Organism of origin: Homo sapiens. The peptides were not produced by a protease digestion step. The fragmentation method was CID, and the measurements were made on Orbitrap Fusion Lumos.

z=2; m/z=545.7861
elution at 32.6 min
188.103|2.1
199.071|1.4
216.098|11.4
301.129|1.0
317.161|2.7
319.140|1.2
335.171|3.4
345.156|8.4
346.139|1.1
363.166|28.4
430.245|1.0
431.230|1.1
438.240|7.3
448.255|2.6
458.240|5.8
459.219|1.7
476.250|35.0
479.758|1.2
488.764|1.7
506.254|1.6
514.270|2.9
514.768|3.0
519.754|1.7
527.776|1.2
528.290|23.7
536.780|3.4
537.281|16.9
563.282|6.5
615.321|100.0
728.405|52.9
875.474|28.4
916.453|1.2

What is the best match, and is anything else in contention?
1. NTFISPQQR, probability 99%

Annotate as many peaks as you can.
m/z 188.103: a2
m/z 199.071: b2-NH3
m/z 216.098: b2
m/z 335.171: a3
m/z 345.156: b3-H2O
m/z 346.139: b3-NH3
m/z 363.166: b3
m/z 438.240: y7(2+)
m/z 448.255: a4
m/z 458.240: b4-H2O
m/z 459.219: b4-NH3
m/z 476.250: b4
m/z 479.758: y8-H2O(2+)
m/z 488.764: y8(2+)
m/z 528.290: y4
m/z 536.780: parent-H2O(2+)
m/z 563.282: b5
m/z 615.321: y5
m/z 728.405: y6
m/z 875.474: y7
m/z 916.453: b8

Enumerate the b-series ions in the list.
b2, b3, b4, b5 and b8.